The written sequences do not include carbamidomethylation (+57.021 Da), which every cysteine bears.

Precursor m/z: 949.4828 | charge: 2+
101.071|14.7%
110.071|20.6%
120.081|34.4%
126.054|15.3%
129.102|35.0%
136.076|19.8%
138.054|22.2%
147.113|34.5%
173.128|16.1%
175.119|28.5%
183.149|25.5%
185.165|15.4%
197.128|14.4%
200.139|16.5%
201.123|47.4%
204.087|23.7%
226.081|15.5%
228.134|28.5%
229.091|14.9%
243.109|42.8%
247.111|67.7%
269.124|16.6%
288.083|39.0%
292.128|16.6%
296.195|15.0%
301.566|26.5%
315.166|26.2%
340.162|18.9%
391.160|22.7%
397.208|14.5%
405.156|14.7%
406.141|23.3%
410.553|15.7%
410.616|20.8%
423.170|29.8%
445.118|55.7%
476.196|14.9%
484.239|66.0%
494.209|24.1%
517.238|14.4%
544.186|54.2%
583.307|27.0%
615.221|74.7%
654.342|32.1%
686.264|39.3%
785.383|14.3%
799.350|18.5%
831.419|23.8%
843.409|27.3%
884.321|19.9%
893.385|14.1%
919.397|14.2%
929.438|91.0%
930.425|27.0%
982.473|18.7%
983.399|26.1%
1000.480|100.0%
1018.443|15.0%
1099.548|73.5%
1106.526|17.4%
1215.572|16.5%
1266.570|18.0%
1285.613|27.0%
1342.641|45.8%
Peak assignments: 101.071 is Imm-Q, 129.102 is y1-H2O, 136.076 is Imm-Y, 147.113 is y1, 173.128 is a2, 201.123 is b2, 228.134 is VAG internal, 296.195 is b3-H2O, 315.166 is SIN internal, 397.208 is y3, 484.239 is y4, 583.307 is y5, 654.342 is y6, 785.383 is y7, 929.438 is y9, 982.473 is y10-H2O, 1000.480 is y10, 1099.548 is y11, 1285.613 is y12, 1342.641 is y13
Peptide candidates:
* ISINQGWVAGSMAVSSYK - probable
Theoretical neutral mass: 1896.9404 Da
Mass error: +5.6 ppm
Neutral mass: 1896.951 Da
Order not shown by the fragments: I1-S2, I3-Q5, G10-S11, S16-Y17

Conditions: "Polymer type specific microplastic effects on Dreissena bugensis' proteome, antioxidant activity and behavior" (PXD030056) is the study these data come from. Source organism: Dreissena rostriformis bugensis. Experimental condition: material: digestive gland. Peptides were generated by digestion with trypsin. Recorded on Q Exactive HF-X.